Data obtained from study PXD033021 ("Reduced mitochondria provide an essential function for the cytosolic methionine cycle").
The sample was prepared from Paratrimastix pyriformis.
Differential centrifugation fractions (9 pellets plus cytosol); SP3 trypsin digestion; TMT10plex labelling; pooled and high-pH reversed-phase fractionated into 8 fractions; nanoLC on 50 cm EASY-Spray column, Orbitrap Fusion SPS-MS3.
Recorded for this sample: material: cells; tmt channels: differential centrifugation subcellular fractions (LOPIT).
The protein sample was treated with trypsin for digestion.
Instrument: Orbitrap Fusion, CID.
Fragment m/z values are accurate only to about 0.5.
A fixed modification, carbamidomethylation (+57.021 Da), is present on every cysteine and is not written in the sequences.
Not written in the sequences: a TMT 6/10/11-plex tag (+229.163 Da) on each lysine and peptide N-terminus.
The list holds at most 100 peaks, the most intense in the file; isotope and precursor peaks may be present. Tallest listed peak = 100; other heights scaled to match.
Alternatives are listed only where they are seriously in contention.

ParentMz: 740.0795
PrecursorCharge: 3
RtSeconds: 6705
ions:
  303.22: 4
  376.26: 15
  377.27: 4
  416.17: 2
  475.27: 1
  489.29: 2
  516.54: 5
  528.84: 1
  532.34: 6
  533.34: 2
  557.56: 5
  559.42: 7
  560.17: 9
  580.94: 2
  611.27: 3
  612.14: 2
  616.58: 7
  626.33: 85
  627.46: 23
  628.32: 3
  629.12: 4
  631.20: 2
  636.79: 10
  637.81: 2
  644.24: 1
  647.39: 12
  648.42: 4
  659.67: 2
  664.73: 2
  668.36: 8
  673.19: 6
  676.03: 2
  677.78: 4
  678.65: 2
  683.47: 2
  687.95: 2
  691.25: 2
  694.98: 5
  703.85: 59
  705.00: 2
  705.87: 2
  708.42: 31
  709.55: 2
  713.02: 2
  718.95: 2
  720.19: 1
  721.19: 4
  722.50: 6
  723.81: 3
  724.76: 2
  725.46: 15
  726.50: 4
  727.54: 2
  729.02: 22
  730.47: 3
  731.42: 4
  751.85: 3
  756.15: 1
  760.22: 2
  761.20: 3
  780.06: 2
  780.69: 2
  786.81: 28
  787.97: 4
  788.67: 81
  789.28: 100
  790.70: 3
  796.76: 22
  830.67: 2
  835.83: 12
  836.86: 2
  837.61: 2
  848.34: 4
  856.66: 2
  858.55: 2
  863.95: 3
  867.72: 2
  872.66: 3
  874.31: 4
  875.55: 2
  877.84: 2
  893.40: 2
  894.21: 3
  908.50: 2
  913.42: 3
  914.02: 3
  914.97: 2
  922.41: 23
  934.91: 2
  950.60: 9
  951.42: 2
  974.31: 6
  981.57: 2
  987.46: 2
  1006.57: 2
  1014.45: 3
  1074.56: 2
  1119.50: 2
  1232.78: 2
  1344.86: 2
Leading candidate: SNQYPNNALLNIDGVK
Confidence: fairly confident
PTMs: only the fixed ones
Formula: C92[13C]8H162N24[15N]2O30
Calculated monoisotopic mass: 2217.2159 Da
Bond coverage: 7 of 15
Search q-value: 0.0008
Residues the ladder does not order: S1-Q3, P5-A8, N11-I12, G14-V15
Fragment ions: y1+ +K = 376.26 | y3+ +GV = 532.34 | y4+ +D = 647.39 | b3+ +SNQ = 559.42 | b4+ +Y = 722.50 | b8++ = 560.17 | b10+ +LL = 1344.86 | b12++ +NI = 786.81 | b15++ +DGV = 922.41 | y1+ iso1 = 377.27 | y3+ iso1 = 533.34 | y4+ iso1 = 648.42